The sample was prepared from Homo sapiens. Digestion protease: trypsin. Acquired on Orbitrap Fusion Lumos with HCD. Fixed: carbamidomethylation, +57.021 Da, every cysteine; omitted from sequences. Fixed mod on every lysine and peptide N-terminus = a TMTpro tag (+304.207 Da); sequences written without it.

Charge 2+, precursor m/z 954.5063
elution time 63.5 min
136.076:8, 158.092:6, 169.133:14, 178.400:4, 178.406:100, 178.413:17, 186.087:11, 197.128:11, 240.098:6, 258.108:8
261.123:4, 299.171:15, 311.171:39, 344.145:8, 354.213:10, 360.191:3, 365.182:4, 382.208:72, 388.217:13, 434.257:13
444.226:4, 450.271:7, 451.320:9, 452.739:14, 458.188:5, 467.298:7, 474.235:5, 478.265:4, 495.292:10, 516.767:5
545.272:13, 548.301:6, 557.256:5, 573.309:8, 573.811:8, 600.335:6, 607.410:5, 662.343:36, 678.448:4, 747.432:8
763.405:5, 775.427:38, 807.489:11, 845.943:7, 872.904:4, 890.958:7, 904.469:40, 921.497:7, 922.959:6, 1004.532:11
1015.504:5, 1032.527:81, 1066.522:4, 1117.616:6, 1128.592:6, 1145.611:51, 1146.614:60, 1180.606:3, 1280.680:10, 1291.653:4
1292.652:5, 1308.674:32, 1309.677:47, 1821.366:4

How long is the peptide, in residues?
The peptide has 14 residues.

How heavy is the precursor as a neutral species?
Mass (neutral) 1906.998 Da, computed as (m/z − 1.00728) × 2.

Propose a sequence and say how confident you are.
ENNIEQIYPVNAIS (secure)

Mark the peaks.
{"b6": 1032.527, "internal PVNA": 382.208, "b7 13C": 1146.614, "b7": 1145.611, "b8 13C": 1309.677, "b5": 904.469, "internal PVN": 311.171, "b4": 775.427, "b3": 662.343, "b8": 1308.674, "internal NAI": 299.171, "b1": 434.257, "y9": 1004.532, "a8": 1280.680, "internal PVNAI": 495.292, "Y immonium": 136.076, "a4": 747.432, "b7-NH3": 1128.592, "a7": 1117.616, "b2": 548.301, "y6": 600.335, "b8-NH3 13C": 1292.652, "b6-NH3": 1015.504, "internal YPVN": 474.235, "y7": 763.405, "b8-NH3": 1291.653, "internal YPV": 360.191}

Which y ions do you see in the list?
y6, y7 and y9.